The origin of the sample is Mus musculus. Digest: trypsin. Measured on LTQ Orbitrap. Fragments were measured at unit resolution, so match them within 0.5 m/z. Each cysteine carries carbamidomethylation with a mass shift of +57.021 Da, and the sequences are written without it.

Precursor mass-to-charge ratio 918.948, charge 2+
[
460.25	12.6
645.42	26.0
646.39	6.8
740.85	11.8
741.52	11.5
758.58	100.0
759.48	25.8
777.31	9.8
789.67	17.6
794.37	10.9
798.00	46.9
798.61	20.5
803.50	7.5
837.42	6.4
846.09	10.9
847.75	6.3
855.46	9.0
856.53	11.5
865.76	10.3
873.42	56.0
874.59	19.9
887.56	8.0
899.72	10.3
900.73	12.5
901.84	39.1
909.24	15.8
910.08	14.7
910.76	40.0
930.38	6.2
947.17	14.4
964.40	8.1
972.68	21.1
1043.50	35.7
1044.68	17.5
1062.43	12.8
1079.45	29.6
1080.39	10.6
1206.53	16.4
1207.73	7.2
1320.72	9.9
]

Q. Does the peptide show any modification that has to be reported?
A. No, none.

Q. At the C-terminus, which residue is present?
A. The residue is lysine (K).

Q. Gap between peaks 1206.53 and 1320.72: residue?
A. Delta = 114.19; match: asparagine (N) (residue mass 114.04).

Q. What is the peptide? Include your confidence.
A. LENCNYAVDLGKNQAK
Estimated confidence: firm, 99%

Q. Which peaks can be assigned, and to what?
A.
y7	758.58
y8	873.42
y14 2+	798.00
parent-NH3 2+	910.76
y10	1043.50
b9	1079.45
y6	645.42
y7 M+1	759.48
y9	972.68
y8 M+1	874.59
y10 M+1	1044.68
y11	1206.53
b9-NH3	1062.43
y4	460.25
y13 2+	740.85
y8-NH3	856.53
b6	794.37
b15 2+	846.09
b9 M+1	1080.39
y12	1320.72
b6-NH3	777.31
y8-H2O	855.46
b8	964.40
y6 M+1	646.39
a7	837.42

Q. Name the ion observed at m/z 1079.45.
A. Ion: b9. m/z: 1079.45. Corresponds to the first 9 residues (LENCNYAVD), charge 1+.

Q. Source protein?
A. Plastin-2 (Lcp1, Q61233), residues 457 to 472.

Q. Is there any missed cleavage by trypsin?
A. After K12; 1 in total.

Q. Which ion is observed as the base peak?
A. You are looking at y7 at m/z 758.58, which corresponds to the last 7 residues (LGKNQAK), charge 1+.